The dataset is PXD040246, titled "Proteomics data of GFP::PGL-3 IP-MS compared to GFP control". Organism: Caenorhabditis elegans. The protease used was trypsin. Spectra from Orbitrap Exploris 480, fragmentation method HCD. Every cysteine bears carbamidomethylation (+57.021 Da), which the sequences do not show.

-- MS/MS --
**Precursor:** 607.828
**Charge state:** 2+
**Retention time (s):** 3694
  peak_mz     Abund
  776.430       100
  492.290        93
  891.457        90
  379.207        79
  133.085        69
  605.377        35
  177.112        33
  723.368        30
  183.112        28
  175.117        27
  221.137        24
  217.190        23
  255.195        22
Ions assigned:
- 776.430: y7
- 492.290: y4
- 891.457: y8
- 379.207: y3
- 605.377: y5
- 723.368: b7
- 183.112: a2
- 175.117: y1
Sequence: [Gln->pyro-Glu]-QVLDGNILGFR
Confidence: 99%
Molecular formula: C55H87N15O16 | Theoretical neutral mass: 1213.6455 Da | Matched intensity: 74% | Cleavages seen: 6 of 10 | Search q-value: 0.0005 | Organism: Caenorhabditis elegans | Observed mass: 1213.641 Da | Order not fixed by the main ion series: Q1-L3, G5-N6, G9-F10